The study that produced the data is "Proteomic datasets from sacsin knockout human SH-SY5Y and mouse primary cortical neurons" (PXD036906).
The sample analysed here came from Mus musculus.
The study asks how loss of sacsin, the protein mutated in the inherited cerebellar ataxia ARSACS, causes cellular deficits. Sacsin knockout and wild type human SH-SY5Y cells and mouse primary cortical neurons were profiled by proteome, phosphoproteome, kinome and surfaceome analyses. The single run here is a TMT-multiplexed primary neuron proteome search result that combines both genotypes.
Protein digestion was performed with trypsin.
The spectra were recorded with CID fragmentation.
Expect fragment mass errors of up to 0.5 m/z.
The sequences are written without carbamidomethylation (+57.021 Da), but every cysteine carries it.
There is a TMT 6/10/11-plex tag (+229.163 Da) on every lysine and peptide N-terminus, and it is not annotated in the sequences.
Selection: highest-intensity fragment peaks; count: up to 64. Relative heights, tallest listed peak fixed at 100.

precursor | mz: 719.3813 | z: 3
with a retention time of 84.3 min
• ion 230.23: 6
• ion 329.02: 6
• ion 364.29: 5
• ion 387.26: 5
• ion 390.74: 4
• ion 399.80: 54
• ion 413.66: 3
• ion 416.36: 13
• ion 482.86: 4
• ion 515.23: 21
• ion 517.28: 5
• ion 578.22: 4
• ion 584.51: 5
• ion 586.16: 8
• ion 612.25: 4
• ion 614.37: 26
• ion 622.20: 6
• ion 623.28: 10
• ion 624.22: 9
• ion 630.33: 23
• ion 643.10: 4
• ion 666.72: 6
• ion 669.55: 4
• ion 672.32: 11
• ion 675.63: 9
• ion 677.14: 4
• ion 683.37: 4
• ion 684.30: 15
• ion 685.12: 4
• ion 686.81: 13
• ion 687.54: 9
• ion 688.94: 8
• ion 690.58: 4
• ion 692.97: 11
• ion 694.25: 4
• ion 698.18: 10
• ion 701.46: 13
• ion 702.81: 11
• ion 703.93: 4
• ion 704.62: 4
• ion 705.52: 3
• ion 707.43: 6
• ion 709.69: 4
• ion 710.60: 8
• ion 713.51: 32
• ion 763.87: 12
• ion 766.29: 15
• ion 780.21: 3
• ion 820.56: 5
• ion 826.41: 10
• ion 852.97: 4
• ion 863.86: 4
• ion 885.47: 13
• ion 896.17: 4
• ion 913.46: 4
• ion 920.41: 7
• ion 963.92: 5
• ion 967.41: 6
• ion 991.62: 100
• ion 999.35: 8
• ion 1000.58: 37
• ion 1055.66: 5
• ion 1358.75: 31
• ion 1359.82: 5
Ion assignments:
387.26,y3
399.80,y7++
913.46,y8
763.87,y14++
820.56,y15++
863.86,y16++
920.41,y17++
517.28,b3
630.33,b4
826.41,b6
1358.75,b11
885.47,b15++
991.62,b17++
623.28,y5-NH3
694.25,y6-NH3
967.41,y9-NH3
612.25,b4-H2O
1055.66,b8-H2O
713.51,precursor-H2O+++
1359.82,b11 isotope
Peptide candidates:
  SLSLPVCSVADSAPRPDR 99%
Molecular formula: C88[13C]4H155N26[15N]O30S
Theoretical neutral mass: 2155.1258 Da
Precursor error: -1.7 ppm
Matched intensity: 48%
Protein match: F-box and leucine-rich repeat protein 18 (Fbxl18, E9PYR1)
Location: 470-487
Protein's organism: Mus musculus
Observed mass: 2155.122 Da
Order not fixed by the main ion series: P5-V6, C7-A10, S12-R15, P16-D17